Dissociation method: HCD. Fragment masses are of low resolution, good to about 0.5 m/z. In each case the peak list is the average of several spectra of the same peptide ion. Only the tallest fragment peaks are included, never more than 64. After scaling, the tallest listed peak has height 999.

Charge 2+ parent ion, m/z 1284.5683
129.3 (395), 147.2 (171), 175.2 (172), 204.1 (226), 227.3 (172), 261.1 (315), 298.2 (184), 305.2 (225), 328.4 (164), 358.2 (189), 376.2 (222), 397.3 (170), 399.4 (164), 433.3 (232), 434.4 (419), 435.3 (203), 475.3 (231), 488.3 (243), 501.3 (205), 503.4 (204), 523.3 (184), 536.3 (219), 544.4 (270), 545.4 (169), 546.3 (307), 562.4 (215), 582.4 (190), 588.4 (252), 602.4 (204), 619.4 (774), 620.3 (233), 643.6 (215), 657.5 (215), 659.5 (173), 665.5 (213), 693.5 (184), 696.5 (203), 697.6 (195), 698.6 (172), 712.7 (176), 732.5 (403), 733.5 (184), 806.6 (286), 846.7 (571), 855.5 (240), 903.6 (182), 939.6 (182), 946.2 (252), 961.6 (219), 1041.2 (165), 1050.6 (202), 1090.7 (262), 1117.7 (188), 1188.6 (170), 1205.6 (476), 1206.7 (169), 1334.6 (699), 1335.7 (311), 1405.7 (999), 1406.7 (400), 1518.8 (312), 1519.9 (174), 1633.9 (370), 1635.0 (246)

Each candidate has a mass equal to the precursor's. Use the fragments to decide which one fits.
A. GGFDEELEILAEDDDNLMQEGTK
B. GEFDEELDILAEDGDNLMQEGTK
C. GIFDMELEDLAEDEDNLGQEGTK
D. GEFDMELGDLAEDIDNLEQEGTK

C, GIFDMELEDLAEDEDNLGQEGTK. b and y ions matched: 9 for A, 8 for B, 18 for C and 5 for D.

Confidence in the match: very strong, 99%
Interpreted peaks:
* 147.2 = y1 +K
* 305.2 = y3 +GT
* 434.4 = y4 +E
* 562.4 = y5 +Q
* 619.4 = y6 +G
* 732.5 = y7 +L
* 846.7 = y8 +N
* 961.6 = y9 +D
* 1090.7 = y10 +E
* 1205.6 = y11 +D
* 1334.6 = y12 +E
* 1405.7 = y13 +A
* 1518.8 = y14 +L
* 1633.9 = y15 +D
* 433.3 = b4
* 693.5 = b6 +ME
* 806.6 = b7 +L
* 1050.6 = b9 +ED
* 129.3 = y1-H2O
* 544.4 = y5-H2O
* 602.4 = y6-NH3
* 1188.6 = y11-NH3
* 546.3 = b5-H2O
* 536.3 = a5
* 665.5 = a6
* 620.3 = y6 13C
* 733.5 = y7 13C
* 1206.7 = y11 13C
* 1335.7 = y12 13C
* 1406.7 = y13 13C
* 1519.9 = y14 13C
* 1635.0 = y15 13C